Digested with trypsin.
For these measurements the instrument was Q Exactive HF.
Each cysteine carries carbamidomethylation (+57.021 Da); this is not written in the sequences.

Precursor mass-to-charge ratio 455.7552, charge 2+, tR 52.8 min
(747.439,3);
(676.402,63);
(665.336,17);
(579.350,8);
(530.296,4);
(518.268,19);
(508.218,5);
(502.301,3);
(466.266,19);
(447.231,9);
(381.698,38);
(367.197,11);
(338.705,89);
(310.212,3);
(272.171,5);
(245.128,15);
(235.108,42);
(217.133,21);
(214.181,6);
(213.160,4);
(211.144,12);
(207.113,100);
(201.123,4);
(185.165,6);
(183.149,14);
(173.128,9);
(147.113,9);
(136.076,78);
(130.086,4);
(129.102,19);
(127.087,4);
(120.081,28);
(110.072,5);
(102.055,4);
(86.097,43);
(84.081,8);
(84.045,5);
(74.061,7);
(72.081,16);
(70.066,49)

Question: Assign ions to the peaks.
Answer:
147.11 y1
367.20 y3
466.27 y4
579.35 y5
676.40 y6
338.71 y6(2+)
747.44 y7
235.11 b2
129.10 y1-18
130.09 y1-17
207.11 a2
183.15 internal PL-28
185.17 internal LV-28
211.14 internal PL
213.16 internal LV
310.21 internal PLV
530.30 internal PLVGY
70.07 P immonium
72.08 V immonium
84.08 K-17 immonium
86.10 L/I immonium
136.08 Y immonium

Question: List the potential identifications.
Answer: YAPLVGYK (confidence 99%)

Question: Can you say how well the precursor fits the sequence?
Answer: That is an error of -0.2 ppm, since the calculated m/z is 455.7553.

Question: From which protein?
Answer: Alpha-1,3-mannosyltransferase (CNAG_00721, J9VHJ1), residues 109 to 116.

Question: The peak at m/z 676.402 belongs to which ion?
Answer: The peak at m/z 676.402 comes from y6, that is, the last 6 residues (PLVGYK), charge 1+.

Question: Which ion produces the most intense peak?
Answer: The peak at m/z 207.113 is assigned to a2, which represents the first 2 residues (YA), charge 1+, minus CO.